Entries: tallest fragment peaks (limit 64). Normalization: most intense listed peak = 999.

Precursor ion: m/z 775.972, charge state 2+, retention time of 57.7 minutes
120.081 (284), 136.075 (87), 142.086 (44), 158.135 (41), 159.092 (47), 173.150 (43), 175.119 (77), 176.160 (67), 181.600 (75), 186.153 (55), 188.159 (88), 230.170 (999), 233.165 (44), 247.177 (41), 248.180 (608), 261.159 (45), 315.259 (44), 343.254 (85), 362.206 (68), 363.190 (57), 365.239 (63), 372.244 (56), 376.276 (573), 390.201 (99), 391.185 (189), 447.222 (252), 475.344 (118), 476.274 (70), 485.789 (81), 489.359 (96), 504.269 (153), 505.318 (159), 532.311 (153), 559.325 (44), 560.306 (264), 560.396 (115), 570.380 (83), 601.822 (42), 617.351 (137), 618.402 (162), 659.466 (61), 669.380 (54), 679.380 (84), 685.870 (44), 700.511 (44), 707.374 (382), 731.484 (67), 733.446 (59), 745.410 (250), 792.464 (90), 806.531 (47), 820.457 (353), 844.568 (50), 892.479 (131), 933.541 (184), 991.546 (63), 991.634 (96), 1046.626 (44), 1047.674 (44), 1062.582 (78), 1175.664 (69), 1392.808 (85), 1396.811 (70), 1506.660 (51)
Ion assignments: 376.276 -> y1 +K[TMT6plex], 505.318 -> y2 +E, 618.402 -> y3 +L, 731.484 -> y4 +I, 844.568 -> y5 +L, 991.634 -> y6 +F, 390.201 -> b1 +[TMT6plex]-C[Carbamidomethyl], 447.222 -> b2 +G, 560.306 -> b3 +I, 707.374 -> b4 +F, 820.457 -> b5 +L, 933.541 -> b6 +I, 1046.626 -> b7 +L, 1175.664 -> b8 +E, 362.206 -> a1, 532.311 -> a3, 679.380 -> a4, 792.464 -> a5, 120.081 -> immonium F, 230.170 -> cleaved tag
Assignment: [TMT6plex]-C[Carbamidomethyl]GIFLILEK[TMT6plex] [confident]
Modified residues: a TMT 6/10/11-plex tag on the N-terminus, carbamidomethylation on C1 and a TMT 6/10/11-plex tag on K9
Formula: C67[13C]8H125N13[15N]2O17S
Share of listed intensity explained: 53%
Precursor neutral mass: 1549.929 Da

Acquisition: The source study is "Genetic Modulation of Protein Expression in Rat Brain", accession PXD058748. Sampled organism(s): Rattus norvegicus. The sample: material: whole brain. The protein sample was treated with trypsin for digestion. Spectra from Orbitrap Fusion, fragmentation method HCD.